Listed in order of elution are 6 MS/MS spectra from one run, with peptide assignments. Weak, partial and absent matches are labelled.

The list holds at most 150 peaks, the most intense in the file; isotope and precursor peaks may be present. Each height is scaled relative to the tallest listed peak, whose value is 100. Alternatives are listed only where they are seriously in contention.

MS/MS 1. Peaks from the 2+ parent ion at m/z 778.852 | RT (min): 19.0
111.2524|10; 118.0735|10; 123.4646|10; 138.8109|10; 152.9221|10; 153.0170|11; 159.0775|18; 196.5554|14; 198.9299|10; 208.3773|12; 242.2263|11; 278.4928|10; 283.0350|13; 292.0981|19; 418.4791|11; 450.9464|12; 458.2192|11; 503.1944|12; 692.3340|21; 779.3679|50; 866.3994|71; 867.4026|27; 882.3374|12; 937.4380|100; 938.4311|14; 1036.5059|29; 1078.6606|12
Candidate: TGASGM(ox)VASSSSSAQGR
Probability: 90%
Calculated mass: 1555.6896 Da | Organism: Sparus aurata
Peak labels: y7 692.33, y9 866.40, y10 937.44, y11 1036.51, b2 159.08, b6-H2O 503.19, internal SGM(ox) 292.10, y9 isotope 867.40

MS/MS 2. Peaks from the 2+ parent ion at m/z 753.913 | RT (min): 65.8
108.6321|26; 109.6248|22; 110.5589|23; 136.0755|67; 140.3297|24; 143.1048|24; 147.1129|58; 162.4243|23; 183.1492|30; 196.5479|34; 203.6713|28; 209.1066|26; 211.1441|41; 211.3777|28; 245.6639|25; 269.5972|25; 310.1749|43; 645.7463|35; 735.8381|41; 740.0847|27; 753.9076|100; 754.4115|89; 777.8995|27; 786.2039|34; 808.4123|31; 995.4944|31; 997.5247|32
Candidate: ELIREEGVASLYK
Probability: 90%
Calculated mass: 1505.8090 Da | Organism: Sparus aurata
Peak labels: y1 147.11, y2 310.17, y9 995.49, b9 997.52, precursor²⁺ 753.91, immonium Y 136.08, precursor²⁺ isotope 754.41

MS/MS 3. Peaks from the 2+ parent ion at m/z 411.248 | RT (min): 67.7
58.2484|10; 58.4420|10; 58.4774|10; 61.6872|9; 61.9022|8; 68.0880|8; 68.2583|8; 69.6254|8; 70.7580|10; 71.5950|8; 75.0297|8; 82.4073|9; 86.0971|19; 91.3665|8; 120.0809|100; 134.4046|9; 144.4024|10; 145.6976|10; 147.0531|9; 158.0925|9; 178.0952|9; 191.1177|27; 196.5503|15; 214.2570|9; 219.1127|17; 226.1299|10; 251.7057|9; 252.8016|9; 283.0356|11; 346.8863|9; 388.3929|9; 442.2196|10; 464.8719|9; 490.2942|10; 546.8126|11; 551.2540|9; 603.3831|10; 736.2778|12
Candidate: FALTTLR
Probability: 80%
Next best: other (20%)
Peak labels: y4 490.29, y5 603.38, b2 219.11, y1-NH3 158.09, a2 191.12, immonium L/I 86.10, immonium F 120.08

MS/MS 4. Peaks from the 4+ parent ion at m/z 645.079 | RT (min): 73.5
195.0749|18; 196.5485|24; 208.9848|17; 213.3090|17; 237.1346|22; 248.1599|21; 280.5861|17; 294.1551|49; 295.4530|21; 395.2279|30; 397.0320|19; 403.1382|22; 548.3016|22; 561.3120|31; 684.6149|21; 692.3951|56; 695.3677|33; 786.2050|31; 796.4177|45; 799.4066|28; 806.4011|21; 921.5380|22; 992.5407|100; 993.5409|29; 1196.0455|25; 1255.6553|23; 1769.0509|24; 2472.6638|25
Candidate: VHGVVSYGPAGMC(cam)NQVTKPTVFTK
Probability: 90%
Calculated mass: 2576.2879 Da
Peak labels: y2 248.16, y3 395.23, y6 692.40, y8 921.54, b2 237.13, b3 294.16, b8 799.41, b6-H2O 561.31, internal C(cam)NQ 403.14
Further peaks fit a co-eluting peptide: LANPVTFSNSIK, 2+, precursor 645.86. Ions: y5 548.30, y6 695.37, y7 796.42, y9 992.54

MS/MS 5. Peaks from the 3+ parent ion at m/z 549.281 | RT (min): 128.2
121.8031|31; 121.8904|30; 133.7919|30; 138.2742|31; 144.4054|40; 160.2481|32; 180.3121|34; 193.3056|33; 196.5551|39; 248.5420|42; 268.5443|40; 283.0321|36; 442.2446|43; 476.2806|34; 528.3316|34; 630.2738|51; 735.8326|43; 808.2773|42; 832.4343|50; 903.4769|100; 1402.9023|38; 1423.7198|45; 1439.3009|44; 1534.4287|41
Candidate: SEDANLIASLQDELK
Probability: 60%
Next best: other (40%)
Peak labels: y7 832.43, y8 903.48, b6 630.27

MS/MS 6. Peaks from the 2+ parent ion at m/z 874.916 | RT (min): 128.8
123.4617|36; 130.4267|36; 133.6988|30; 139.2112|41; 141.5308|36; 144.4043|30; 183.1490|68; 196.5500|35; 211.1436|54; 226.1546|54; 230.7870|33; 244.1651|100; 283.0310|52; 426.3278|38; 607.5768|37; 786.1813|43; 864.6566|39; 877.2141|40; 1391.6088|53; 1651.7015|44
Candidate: LPFPSDDAMALMTDPK
Probability: 60%
Next best: other (40%)
Peak labels: y2 244.17, y13 1391.61, b2 211.14, y2-H2O 226.15, a2 183.15

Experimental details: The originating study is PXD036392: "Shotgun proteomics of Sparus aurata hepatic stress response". The material is from Sparus aurata. Sample details: material: liver; trial: hypoxia; time: 48 h. Enzyme: trypsin. The spectra were recorded on Q Exactive.